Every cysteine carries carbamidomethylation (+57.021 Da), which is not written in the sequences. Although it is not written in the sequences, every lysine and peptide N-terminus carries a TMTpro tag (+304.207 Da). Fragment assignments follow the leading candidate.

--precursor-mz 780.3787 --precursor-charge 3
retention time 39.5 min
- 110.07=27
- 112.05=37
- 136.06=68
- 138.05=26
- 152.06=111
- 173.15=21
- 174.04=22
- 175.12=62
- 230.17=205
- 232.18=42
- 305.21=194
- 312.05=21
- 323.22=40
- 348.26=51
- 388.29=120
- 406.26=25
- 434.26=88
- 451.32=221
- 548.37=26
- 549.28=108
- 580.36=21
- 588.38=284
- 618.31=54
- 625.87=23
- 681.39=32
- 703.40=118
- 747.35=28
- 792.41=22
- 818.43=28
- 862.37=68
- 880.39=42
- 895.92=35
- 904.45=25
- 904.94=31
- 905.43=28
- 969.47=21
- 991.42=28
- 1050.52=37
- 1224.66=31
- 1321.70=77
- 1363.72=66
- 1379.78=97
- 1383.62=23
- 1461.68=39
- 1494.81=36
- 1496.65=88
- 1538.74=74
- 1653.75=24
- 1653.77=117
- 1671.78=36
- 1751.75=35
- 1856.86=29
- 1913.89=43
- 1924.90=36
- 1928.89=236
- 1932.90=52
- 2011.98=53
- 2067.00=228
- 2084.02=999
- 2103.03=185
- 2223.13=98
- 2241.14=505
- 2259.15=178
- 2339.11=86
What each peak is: 451.32 is y1; 588.38 is y2; 703.40 is y3; 818.43 is y4; 625.87 is y5^2+; 1379.78 is y6; 1494.81 is y7; 895.92 is y9^2+; 434.26 is b1; 549.28 is b2; 1751.75 is b9; 681.39 is y6-H2O^2+; 904.45 is y10-H3PO4^2+; 618.31 is b3-H3PO4; 747.35 is b4-H3PO4; 862.37 is b5-H3PO4; 991.42 is b6-H3PO4; 1538.74 is b8-H3PO4; 1653.77 is b9-H3PO4; 406.26 is a1; 2339.11 is p; 792.41 is int DEKD; 110.07 is imm. H; 305.21 is cleaved tag
Best hit: EDS(+79.97)EDEKDDHK - secure
Error: -0.2 ppm; Cleavages seen: 9 of 10; Source protein: Nuclear ubiquitous casein and cyclin-dependent kinase substrate 1 (Nucks1, Q80XU3); Residues the ladder does not order: S3-E4

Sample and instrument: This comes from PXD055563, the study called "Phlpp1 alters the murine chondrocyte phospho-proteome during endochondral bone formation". Species: Mus musculus. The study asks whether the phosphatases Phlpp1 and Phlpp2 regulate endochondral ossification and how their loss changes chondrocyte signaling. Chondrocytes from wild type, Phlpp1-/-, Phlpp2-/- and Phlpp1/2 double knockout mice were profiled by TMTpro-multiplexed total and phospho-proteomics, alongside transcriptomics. Experimental condition: material: chondrocytes; extract: phosphopeptide enriched (Fe-NTA); fraction: 08. The proteins were cleaved with trypsin. Mass spectrometer: Orbitrap Fusion Lumos.